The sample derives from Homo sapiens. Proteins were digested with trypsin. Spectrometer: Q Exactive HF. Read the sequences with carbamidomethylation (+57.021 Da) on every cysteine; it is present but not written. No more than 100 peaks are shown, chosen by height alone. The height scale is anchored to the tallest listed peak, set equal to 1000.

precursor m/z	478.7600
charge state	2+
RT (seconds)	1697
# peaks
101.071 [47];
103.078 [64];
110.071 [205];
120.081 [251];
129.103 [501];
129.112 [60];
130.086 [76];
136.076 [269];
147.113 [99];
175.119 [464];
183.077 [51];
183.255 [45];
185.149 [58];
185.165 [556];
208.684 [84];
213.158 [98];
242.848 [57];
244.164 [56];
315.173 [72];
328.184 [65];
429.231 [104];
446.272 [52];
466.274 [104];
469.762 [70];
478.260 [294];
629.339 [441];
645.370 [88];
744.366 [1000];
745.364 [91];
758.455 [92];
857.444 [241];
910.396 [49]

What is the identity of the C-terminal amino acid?
Arginine (R).

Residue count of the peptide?
It contains 7 residues.

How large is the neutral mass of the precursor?
955.505 Da, where the mass equals 2 times (m/z − 1.00728).

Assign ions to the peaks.
m/z 744.37: y(5)
m/z 185.17: a(2)
m/z 175.12: y(1)
m/z 629.34: y(4)
m/z 136.08: immonium Y
m/z 857.44: y(6)
m/z 429.23: y(6)^2
m/z 466.27: y(3)
m/z 213.16: b(2)
m/z 745.36: y(5) iso1
m/z 315.17: y(4)^2
m/z 469.76: p-H2O^2
m/z 328.18: b(3)
m/z 129.11: immonium R

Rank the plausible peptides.
VLDYYKR, good

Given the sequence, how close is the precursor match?
Theoretical m/z 478.7636; mass error -7.6 ppm.

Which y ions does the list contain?
y1, y3, y4, y5 and y6.

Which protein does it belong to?
Vacuolar protein sorting-associated protein 33A (VPS33A, Q96AX1), residues 424 to 430.